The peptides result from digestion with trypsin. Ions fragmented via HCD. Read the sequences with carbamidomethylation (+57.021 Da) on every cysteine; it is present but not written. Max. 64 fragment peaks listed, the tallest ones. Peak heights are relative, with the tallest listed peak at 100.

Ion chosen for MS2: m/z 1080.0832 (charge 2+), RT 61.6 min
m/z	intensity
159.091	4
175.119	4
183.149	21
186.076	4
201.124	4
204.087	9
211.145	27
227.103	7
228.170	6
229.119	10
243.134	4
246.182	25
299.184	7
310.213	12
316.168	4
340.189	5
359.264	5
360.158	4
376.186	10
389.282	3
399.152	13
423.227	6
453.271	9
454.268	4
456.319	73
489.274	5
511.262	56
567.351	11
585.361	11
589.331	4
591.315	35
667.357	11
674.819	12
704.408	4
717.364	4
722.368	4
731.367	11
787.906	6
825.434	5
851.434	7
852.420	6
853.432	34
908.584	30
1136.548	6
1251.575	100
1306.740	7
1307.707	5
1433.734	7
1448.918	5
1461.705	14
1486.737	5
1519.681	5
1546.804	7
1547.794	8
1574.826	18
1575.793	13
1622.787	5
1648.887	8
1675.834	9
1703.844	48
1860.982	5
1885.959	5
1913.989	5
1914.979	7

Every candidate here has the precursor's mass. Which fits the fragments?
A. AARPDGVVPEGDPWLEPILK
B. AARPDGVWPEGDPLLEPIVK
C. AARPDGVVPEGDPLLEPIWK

Candidate B. b and y ions with a match: 5 for A, 22 for B and 5 for C.

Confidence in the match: 99%
Assigned peaks: 159.091: immonium W | 183.149: internal PL-CO | 211.145: internal PL | 227.103: internal PE | 228.170: y2-H2O | 243.134: internal LE | 246.182: y2 | 299.184: b3 | 310.213: internal PIV | 340.189: internal LEP | 359.264: y3 | 399.152: internal PEGD | 453.271: internal PLLE | 456.319: y4 | 511.262: b5 | 567.351: y5-H2O | 585.361: y5 | 667.357: b7 | 674.819: b13^2 | 722.368: b14-H2O^2 | 731.367: b14^2 | 787.906: b15^2 | 825.434: a8 | 852.420: b16^2 | 853.432: b8 | 908.584: y8 | 1136.548: b11 | 1251.575: b12 | 1306.740: y12 | 1461.705: b14 | 1546.804: a15 | 1547.794: a15 M+1 | 1574.826: b15 | 1648.887: y15 | 1703.844: b16 | 1860.982: y17 | 1913.989: b18 | 1914.979: b18 M+1